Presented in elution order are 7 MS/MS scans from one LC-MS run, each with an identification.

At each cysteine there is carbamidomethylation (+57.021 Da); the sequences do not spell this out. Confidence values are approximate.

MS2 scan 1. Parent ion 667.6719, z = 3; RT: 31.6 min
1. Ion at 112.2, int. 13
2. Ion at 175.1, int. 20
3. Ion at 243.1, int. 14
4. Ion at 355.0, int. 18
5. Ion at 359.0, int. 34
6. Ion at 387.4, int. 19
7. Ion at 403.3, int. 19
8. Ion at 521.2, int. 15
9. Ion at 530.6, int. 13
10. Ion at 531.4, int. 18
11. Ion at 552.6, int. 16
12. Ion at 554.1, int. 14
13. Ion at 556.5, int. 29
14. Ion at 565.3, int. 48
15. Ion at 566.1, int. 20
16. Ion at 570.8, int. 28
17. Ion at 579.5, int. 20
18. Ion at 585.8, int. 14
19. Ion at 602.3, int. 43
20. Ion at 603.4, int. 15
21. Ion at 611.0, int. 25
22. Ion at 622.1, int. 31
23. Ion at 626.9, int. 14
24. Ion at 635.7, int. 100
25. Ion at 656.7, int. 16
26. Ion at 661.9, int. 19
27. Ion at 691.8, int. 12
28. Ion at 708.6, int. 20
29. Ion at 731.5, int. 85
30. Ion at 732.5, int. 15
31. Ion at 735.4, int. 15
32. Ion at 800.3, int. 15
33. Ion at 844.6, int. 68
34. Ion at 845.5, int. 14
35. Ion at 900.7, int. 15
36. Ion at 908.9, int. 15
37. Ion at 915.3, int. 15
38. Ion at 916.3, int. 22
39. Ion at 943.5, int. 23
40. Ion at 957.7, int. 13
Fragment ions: y1 at 175.1; y3 at 403.3; y4 at 531.4; b11^2 at 579.5; y5 at 602.3; y5 iso1 at 603.4; b12-H2O^2 at 626.9; b12^2 at 635.7; p-H2O^3 at 661.9; y6 at 731.5; y6 iso1 at 732.5; b15^2 at 800.3; y7 at 844.6; y7 iso1 at 845.5; b8 at 900.7; y16^2 at 908.9; y8 at 943.5
Candidate: ANEKRDGEGTVIEAQLDR
Reliability: confident
Competing matches: none

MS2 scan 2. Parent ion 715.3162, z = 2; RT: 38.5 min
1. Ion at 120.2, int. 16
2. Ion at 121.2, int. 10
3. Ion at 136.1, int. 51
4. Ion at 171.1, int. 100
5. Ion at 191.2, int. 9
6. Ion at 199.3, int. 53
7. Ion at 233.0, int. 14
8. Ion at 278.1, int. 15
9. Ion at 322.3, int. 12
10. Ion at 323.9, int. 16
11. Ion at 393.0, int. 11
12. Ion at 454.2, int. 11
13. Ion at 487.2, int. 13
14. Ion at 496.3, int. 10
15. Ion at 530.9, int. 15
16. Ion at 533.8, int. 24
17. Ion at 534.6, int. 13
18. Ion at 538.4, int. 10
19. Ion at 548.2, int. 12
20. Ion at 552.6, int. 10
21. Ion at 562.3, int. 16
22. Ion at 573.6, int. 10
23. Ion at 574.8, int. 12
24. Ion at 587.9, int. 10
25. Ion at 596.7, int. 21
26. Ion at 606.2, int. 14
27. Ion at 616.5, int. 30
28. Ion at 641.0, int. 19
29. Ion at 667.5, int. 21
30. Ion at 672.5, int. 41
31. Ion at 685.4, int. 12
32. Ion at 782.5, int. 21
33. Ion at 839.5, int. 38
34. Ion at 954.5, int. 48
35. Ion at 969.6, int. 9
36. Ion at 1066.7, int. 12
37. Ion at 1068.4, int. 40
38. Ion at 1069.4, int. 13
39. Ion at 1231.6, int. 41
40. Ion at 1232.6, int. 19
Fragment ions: immonium F at 120.2; immonium Y at 136.1; a2 at 171.1; b2 at 199.3; y2 at 322.3; y4 at 538.4; y10^2 at 616.5; y5 at 667.5; y6 at 782.5; y7 at 839.5; y8 at 954.5; y9 at 1068.4; y9 iso1 at 1069.4; y10 at 1231.6; y10 iso1 at 1232.6
Candidate: VVYNDGDESEFR
Reliability: confident
Competing matches: none

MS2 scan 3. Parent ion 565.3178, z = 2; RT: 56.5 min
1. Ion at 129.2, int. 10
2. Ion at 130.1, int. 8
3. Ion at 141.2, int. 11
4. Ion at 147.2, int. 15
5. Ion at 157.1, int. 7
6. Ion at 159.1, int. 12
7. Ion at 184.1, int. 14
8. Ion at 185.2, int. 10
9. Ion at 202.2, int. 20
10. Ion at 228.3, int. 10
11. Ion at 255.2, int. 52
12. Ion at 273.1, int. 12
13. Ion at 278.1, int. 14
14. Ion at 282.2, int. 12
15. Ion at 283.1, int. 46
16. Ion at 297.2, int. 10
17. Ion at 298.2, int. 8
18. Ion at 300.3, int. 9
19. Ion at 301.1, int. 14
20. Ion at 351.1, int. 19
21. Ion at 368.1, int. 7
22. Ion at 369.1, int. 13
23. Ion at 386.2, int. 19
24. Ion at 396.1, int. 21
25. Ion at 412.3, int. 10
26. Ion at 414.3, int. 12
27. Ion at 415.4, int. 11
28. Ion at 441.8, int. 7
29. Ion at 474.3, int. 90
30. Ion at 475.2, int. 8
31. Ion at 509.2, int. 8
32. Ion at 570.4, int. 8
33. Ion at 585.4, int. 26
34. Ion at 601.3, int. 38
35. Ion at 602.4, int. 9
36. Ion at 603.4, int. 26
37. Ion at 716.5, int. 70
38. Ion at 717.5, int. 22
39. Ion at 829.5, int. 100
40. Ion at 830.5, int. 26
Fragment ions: y1-H2O at 129.2; y1 at 147.2; b3-H2O at 184.1; b3 at 202.2; a4 at 273.1; y2 at 278.1; b4-H2O at 283.1; b4 at 301.1; b5 at 414.3; y4 at 474.3; y4 iso1 at 475.2; y5-H2O at 585.4; y5 at 603.4; y6 at 716.5; y6 iso1 at 717.5; y7 at 829.5; y7 iso1 at 830.5
Candidate: GGSVLLEPVMK
Reliability: confident
Competing matches: none

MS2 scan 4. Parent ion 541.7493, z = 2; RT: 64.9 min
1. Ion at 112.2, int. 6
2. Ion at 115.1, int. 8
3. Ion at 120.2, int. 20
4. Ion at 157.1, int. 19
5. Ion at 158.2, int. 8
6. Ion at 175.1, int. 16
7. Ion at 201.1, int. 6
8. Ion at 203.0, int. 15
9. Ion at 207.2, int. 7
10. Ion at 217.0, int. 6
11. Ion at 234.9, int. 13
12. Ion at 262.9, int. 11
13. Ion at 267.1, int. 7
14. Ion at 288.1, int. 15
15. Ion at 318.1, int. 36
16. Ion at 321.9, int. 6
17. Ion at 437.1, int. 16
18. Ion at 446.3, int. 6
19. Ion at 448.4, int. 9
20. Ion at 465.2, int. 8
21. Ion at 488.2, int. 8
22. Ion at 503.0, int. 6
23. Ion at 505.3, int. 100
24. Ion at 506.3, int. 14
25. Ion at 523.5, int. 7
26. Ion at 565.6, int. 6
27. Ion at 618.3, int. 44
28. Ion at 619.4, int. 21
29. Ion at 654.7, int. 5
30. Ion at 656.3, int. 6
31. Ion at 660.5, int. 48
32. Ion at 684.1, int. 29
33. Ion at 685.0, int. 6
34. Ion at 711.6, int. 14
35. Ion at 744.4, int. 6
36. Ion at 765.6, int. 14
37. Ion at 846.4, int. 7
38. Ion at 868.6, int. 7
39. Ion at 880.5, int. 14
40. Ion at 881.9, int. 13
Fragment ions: immonium F at 120.2; y1-H2O at 157.1; y1 or a2 at 175.1; b2 at 203.0; b3 at 318.1; a4 at 437.1; y3 at 448.4; b4 at 465.2; y4-NH3 at 488.2; y4 at 505.3; y4 iso1 at 506.3; y5 at 618.3; y5 iso1 at 619.4; y6 at 765.6; y7 at 880.5
Candidate: SDDFLGSWR
Reliability: confident
Competing matches: none

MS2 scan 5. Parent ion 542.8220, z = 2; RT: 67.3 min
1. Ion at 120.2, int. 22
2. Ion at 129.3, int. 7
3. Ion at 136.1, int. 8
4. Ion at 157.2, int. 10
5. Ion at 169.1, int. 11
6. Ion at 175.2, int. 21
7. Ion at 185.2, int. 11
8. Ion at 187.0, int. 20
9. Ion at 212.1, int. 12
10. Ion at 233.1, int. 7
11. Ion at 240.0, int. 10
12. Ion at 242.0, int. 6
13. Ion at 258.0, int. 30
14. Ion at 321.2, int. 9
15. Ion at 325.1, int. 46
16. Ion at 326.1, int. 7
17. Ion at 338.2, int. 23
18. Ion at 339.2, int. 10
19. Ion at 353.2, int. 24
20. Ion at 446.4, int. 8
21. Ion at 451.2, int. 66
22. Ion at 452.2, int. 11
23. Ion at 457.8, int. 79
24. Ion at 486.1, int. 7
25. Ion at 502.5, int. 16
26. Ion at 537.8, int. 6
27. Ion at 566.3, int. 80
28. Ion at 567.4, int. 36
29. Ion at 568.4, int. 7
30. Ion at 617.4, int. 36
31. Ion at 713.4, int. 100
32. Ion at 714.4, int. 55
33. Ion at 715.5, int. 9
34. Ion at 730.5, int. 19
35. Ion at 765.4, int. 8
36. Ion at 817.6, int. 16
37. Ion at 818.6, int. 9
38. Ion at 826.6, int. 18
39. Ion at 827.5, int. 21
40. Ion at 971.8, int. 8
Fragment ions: y1-H2O at 157.2; y1 at 175.2; b4-NH3 at 338.2; y8^2 at 457.8; y4 at 502.5; y5 at 617.4; y6 at 730.5; y7 at 817.6; y7 iso1 at 818.6; y9 at 971.8
Candidate: LGPSIDTILR
Reliability: confident
Competing matches: none

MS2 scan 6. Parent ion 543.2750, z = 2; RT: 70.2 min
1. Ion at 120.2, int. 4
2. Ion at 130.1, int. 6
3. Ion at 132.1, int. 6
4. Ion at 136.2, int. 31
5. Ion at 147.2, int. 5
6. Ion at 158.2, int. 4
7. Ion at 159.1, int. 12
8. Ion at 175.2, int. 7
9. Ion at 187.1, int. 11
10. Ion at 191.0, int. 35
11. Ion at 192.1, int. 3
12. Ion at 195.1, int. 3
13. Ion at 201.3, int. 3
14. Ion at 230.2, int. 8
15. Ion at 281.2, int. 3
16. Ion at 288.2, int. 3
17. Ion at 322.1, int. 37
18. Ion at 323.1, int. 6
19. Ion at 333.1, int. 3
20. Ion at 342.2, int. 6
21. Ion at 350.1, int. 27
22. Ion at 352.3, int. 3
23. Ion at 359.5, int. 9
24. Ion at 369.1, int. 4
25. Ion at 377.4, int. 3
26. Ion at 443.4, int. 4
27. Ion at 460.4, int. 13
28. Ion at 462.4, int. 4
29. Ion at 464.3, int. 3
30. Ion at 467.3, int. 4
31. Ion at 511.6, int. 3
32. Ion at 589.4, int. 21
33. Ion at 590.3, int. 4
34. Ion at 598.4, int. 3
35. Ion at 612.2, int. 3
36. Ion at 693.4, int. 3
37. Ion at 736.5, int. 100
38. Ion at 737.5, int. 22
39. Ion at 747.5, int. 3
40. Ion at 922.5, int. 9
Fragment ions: immonium F at 120.2; y1-NH3 at 158.2; immonium W at 159.1; y1 at 175.2; a2 at 322.1; y3-NH3 at 342.2; b2 at 350.1; y4-NH3 at 443.4; y4 at 460.4; y5 at 589.4; y5 iso1 at 590.3; a4 at 598.4; y6 at 736.5; y6 iso1 at 737.5; y7 at 922.5
Candidate: YWFETLAR
Reliability: confident
Competing matches: none

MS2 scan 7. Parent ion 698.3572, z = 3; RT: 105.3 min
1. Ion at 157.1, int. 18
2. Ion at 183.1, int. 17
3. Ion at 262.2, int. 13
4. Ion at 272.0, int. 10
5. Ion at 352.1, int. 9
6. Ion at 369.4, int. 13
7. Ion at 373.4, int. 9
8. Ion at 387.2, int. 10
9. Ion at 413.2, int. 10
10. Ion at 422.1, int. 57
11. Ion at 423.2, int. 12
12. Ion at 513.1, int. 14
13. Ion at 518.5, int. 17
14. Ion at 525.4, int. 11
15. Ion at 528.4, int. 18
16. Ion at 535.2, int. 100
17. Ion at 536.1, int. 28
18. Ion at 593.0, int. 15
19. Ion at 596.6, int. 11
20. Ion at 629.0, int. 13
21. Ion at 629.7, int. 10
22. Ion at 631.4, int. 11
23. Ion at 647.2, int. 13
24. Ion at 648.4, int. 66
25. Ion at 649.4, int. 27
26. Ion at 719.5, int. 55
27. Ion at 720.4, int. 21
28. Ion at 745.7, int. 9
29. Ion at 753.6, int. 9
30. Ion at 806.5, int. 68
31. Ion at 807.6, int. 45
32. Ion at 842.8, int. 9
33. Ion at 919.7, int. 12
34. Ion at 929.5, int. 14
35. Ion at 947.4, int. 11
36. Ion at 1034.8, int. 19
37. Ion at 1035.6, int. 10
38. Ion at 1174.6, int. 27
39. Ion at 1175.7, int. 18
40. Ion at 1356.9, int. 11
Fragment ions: y1-H2O at 157.1; y2 at 262.2; y3 at 422.1; y3 iso1 at 423.2; b6-H2O at 528.4; y4 at 535.2; y4 iso1 at 536.1; y5-NH3 at 631.4; b7 at 647.2; y5 at 648.4; y5 iso1 at 649.4; y6 at 719.5; y6 iso1 at 720.4; y7 at 806.5; y7 iso1 at 807.6; y8 at 919.7; b12 at 1174.6; b12 iso1 at 1175.7
Candidate: SGNSSLTLDALDLSALLCSR
Reliability: fairly confident
Competing matches: none

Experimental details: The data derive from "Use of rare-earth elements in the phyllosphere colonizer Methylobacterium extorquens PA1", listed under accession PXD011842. The biological source of the sample is Methylorubrum extorquens PA1. Sample details: strain: PA1; material: bacterial cells. Protein cleavage by trypsin. The mass spectrometer used was Orbitrap Fusion, with HCD as the fragmentation method. Fragments were measured at unit resolution, so match them within 0.5 m/z.